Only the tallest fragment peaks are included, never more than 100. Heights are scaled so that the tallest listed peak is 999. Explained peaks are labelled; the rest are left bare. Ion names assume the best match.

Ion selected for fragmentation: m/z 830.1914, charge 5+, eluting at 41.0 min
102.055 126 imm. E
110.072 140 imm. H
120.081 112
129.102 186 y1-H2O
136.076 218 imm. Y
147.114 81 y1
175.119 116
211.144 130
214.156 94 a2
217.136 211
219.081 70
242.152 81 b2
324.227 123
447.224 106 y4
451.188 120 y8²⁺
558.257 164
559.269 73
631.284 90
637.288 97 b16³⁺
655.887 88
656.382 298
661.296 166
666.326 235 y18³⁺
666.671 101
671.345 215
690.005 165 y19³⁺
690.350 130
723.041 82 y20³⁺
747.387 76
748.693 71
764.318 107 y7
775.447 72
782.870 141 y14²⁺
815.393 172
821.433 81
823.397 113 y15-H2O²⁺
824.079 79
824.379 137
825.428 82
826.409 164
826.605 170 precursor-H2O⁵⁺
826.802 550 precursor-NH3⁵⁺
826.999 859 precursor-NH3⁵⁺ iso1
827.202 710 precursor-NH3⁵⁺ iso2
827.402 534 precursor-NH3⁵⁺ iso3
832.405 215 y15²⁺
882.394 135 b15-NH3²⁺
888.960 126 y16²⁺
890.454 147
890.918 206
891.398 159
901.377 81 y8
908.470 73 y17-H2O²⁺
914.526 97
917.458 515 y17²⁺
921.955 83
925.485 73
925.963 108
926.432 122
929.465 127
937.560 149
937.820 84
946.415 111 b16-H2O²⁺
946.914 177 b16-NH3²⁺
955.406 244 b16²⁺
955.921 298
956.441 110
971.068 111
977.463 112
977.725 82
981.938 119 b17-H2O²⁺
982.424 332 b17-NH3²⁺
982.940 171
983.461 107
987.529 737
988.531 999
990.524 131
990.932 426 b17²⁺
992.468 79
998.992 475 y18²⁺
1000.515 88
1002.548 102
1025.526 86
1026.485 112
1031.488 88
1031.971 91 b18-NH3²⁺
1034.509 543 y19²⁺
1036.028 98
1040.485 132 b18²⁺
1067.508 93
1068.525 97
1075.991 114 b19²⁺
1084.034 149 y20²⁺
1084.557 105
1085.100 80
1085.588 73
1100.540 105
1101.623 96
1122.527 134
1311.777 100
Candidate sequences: {"QIEKDADRDNYMTAEEAVAYGLVDKVLAHHSDDQGDK": "probable, 90%"}
Molecular formula: C175H272N50O65S; Theoretical neutral mass: 4145.9236 Da; Error: -0.7 ppm; Explained intensity: 51%; Bonds covered: 13 of 36; Species: Akkermansia muciniphila; Neutral mass: 4145.921 Da; Order taken from the database: Q1-I2, E3-E16, D24-H29, S31-D33, Q34-D36

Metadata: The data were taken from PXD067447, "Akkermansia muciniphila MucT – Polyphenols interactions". Species sampled: Akkermansia muciniphila ATCC BAA-835. Sample conditions: strain: MucT (ATCC BAA-835); material: cells; medium: basal medium; treatment: vehicle control; time: 12 h. enzyme=trypsin. Fragmentation: HCD; instrument: Orbitrap Exploris 480.